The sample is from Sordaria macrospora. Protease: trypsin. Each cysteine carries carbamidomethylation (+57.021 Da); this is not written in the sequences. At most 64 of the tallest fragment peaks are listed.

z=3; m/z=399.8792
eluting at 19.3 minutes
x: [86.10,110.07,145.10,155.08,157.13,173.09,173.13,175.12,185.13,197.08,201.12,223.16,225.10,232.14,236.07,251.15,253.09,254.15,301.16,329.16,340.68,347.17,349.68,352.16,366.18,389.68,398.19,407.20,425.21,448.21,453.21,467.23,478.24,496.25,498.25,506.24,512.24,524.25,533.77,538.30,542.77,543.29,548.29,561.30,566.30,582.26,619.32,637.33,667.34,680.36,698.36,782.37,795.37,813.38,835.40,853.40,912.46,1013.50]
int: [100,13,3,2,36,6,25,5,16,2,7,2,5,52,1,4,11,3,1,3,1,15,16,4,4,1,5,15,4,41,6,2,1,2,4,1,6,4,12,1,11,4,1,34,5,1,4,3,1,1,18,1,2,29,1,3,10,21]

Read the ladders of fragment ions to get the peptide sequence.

Precursor (3+) at m/z 399.8792: neutral mass 1196.616 Da.

y ladder, starting at 19.018 for water plus a proton, read from the C-terminus:
y1 175.12: +156.10 = R
y2 232.14: +57.02 = G
y3 347.17: +115.03 = possibly D
y4 448.21: +101.04 = T
y5 561.30: +113.09 = L/I
y6 698.36: +137.06 = H
y7 813.38: +115.02 = D
y8 912.46: +99.08 = V
y9 1013.50: +101.04 = T
What is left from the last y ion to MH+: 184.12 = perhaps A + L/I (order unknown)

Starting from a proton (1.007), the b series reads from the N-terminus:
b2 185.13: +184.12 = perhaps A + L/I (order unknown)
b? 637.33: +452.20 = a gap, not read here

These steps get as far as <gap 184.12>TVDHLT<gap 115.03>GR, leaving the gaps open. Read L as L or I.

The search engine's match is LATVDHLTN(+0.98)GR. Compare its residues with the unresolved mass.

- LA: calculated 184.121, observed 184.12
- N(+0.98): calculated 115.027, observed 115.03
Whole peptide: calculated 1196.615 Da, measured 1196.616.

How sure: 99%
Assignments:
immonium L/I: 86.10
immonium H: 110.07
int(AT-28): 145.10
int(AT-18): 155.08
a2: 157.13
int(AT): 173.09
int(TV-28): 173.13
y1: 175.12
b2: 185.13
int(TV): 201.12
int(HL-28): 223.16
int(DH-28): 225.10
y2: 232.14
int(HL): 251.15
int(DH): 253.09
y3-18: 329.16
y6-18^2+: 340.68
y3: 347.17
y6^2+: 349.68
int(VDH): 352.16
int(DHL): 366.18
y7-18^2+: 398.19
y7^2+: 407.20
y4: 448.21
int(TVDH): 453.21
int(DHLT): 467.23
y9-18^2+: 498.25
y10-18^2+: 533.77
y10^2+: 542.77
y5-18: 543.29
y5: 561.30
b6-18: 619.32
b6: 637.33
y6: 698.36
y7-18: 795.37
y7: 813.38
y8: 912.46
y9: 1013.50